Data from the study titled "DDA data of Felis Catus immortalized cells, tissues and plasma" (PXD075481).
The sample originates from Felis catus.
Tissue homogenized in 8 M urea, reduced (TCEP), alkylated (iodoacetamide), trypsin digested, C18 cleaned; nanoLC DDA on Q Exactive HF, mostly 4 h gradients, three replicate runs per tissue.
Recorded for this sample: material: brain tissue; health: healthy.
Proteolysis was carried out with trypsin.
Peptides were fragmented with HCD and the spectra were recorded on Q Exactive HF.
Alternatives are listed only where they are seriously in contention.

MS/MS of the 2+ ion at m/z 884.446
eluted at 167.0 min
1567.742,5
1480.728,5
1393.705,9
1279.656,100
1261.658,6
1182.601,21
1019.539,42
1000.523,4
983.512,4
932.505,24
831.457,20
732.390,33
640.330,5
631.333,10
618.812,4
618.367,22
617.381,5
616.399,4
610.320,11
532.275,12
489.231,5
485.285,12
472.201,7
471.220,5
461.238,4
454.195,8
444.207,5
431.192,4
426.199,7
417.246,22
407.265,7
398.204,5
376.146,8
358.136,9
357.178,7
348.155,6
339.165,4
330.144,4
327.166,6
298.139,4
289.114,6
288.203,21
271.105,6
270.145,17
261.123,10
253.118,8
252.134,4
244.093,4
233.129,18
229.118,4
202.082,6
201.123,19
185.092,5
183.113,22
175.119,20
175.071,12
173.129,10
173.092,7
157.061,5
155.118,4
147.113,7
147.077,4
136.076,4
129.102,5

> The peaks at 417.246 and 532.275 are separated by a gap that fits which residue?
With a residue mass of 115.027, aspartate (D) matches the gap of 115.029.

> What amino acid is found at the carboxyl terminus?
Arginine, symbol R.

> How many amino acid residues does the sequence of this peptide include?
16 residues in total.

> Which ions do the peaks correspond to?
1279.66 y11; 1019.54 y9; 732.39 y6; 932.51 y8; 417.25 y3; 183.11 b2-H2O; 288.20 y2; 1182.60 y10; 175.12 y1; 831.46 y7; 201.12 b2; 233.13 PY-CO internal; 270.15 b3-H2O; 175.07 SS internal; 532.28 y4; 261.12 PY internal; 173.13 a2; 1393.71 y12; 376.15 SSSN internal; 357.18 b4-H2O; 472.20 b5-NH3; 289.11 SSN internal; 271.11 SSN-H2O internal; 202.08 SN internal; 348.16 PYS internal; 640.33 y11++; 471.22 b5-H2O; 489.23 b5; 157.06 SS-H2O internal; 1480.73 y13; 136.08 immonium Y; 147.08 SS-CO internal; 330.14 PYS-H2O internal; 461.24 a5

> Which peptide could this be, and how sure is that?
ISSSNPYSTVTVDELR, 0.99